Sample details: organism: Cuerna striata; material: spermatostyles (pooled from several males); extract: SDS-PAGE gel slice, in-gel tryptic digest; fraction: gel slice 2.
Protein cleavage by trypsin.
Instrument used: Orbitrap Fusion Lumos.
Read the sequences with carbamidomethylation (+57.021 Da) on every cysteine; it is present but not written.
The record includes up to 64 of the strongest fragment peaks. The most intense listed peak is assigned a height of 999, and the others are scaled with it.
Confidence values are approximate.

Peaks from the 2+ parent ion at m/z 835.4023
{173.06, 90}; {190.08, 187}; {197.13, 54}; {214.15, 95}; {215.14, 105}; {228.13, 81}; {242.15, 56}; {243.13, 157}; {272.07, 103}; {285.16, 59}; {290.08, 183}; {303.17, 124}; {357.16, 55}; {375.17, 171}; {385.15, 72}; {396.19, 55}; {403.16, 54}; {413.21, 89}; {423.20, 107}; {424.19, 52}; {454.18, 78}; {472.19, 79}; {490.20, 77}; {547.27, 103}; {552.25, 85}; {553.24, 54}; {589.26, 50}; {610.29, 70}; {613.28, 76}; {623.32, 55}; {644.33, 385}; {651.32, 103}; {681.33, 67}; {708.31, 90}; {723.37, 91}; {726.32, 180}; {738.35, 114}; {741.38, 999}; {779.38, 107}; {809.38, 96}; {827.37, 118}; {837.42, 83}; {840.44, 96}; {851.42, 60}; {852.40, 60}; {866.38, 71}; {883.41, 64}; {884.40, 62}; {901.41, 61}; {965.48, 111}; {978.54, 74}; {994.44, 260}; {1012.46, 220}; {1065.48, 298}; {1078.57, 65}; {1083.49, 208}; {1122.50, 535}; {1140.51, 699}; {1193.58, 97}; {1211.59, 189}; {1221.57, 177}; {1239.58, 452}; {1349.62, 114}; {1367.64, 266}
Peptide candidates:
  ECISVHTGQAGVQIGN: 0.99
Molecular formula: C68H112N22O25S; Calculated monoisotopic mass: 1668.7890 Da; Share of listed intensity explained: 59%; Bond coverage: 13 of 15; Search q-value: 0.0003; Cleavage: one end was not made by the enzyme; Order taken from the database: E1-C2, G15-N16
Matched peaks:
173.06	y2-NH3+
190.08	y2+
214.15	internal QI-CO
228.13	internal VQ
242.15	internal QI
272.07	b2-H2O+
285.16	y3-H2O+
290.08	b2+
303.17	y3+
375.17	a3+
385.15	b3-H2O+
403.16	b3+
413.21	y4-H2O+
424.19	internal HTGQ
472.19	b4-H2O+
490.20	b4+
589.26	b5+
708.31	b6-H2O+
726.32	b6+
827.37	b7+
866.38	b8-H2O+
884.40	b8+
994.44	b9-H2O+
1012.46	b9+
1065.48	b10-H2O+
1083.49	b10+
1122.50	b11-H2O+
1140.51	b11+
1211.59	a12+
1221.57	b12-H2O+
1239.58	b12+
1349.62	b13-H2O+
1367.64	b13+